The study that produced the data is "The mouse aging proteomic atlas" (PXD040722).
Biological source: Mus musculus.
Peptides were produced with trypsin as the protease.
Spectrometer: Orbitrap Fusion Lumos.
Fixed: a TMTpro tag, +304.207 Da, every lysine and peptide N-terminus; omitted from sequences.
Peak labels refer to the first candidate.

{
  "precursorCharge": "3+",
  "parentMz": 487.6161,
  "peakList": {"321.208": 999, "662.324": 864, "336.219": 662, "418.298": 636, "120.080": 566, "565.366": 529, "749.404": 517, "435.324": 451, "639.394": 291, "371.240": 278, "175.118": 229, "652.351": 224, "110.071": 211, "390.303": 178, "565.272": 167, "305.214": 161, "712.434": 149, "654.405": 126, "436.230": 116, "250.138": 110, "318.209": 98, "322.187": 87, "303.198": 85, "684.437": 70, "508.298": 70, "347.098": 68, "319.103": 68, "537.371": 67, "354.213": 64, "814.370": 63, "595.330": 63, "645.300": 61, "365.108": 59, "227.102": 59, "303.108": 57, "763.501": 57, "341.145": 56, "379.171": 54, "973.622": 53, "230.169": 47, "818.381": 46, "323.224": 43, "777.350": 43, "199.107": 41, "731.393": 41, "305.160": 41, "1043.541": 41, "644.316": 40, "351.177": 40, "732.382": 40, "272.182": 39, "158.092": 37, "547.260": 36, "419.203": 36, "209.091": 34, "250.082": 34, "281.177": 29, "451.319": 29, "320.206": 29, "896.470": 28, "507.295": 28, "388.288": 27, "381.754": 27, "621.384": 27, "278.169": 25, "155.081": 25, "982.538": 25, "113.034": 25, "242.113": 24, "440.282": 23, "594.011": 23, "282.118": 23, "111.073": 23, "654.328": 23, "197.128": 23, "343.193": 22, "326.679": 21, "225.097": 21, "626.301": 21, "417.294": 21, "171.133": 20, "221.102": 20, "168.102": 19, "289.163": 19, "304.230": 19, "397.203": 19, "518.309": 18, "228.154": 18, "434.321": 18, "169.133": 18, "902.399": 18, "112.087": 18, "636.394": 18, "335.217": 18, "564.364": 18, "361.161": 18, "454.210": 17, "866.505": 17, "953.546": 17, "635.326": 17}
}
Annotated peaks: 110.071 H immonium, 111.073 H immonium isotope, 112.087 R-NH3 immonium, 120.080 F immonium, 158.092 y1-NH3, 175.118 y1, 242.113 internal-PGS, 282.118 internal-GSH, 289.163 y5-H2O++, 305.214 intact tag, 326.679 y6++, 354.213 y3-NH3, 371.240 y3, 379.171 internal-PGSH, 390.303 a1, 418.298 b1, 508.298 y4, 537.371 a2, 565.366 b2, 595.330 y5, 635.326 y6-NH3, 652.351 y6, 684.437 a3, 712.434 b3, 731.393 y7-H2O, 732.382 y7-NH3, 749.404 y7, 866.505 b5, 896.470 y8, 953.546 b6, 1043.541 y9
Putative IDs: {"IFFPGSHPVR": 0.99}
Modifications: only the fixed ones
Theoretical neutral mass: 1459.8261 Da
Mass error: +0.3 ppm
Matched intensity: 43%
Source protein: Histone-lysine N-methyltransferase SMYD3 (Smyd3, Q9CWR2)
Observed mass: 1459.826 Da
Order not fixed by the main ion series: P8-V9